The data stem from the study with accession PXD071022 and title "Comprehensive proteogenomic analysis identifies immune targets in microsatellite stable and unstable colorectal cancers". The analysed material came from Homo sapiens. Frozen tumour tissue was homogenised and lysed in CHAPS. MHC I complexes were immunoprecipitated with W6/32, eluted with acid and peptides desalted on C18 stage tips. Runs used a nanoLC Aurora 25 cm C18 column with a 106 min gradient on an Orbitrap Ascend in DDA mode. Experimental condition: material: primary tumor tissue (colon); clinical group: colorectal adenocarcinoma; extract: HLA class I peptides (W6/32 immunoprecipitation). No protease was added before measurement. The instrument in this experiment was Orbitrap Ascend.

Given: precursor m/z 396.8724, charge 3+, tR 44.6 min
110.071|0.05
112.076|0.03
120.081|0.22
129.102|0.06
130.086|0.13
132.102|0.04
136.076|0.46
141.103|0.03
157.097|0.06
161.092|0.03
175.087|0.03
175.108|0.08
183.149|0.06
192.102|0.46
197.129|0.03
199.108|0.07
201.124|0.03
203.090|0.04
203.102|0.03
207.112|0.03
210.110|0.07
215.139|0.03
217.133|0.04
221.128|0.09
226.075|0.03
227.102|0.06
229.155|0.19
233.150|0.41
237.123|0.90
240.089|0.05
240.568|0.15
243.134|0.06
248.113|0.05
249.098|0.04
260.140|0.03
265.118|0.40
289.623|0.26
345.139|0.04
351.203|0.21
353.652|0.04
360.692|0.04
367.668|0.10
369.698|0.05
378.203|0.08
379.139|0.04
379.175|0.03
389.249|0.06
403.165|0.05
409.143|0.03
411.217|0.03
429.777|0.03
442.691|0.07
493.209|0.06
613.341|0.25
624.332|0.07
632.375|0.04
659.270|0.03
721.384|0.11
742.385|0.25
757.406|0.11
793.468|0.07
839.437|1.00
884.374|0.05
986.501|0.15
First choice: TTFPESHLRT
Est. probability: 99%
Formula: C52H81N15O17
Theoretical neutral mass: 1187.5935 Da
Precursor error: +1.6 ppm
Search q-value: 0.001
Observed mass: 1187.595 Da
Fragment ions: H immonium at 110.07 | F immonium at 120.08 | a2 at 175.11 | b2 at 203.10 | y3 at 389.25 | y7-H2O^2+ at 411.22 | y5 at 613.34 | y6 at 742.39 | y7 at 839.44 | y8 at 986.50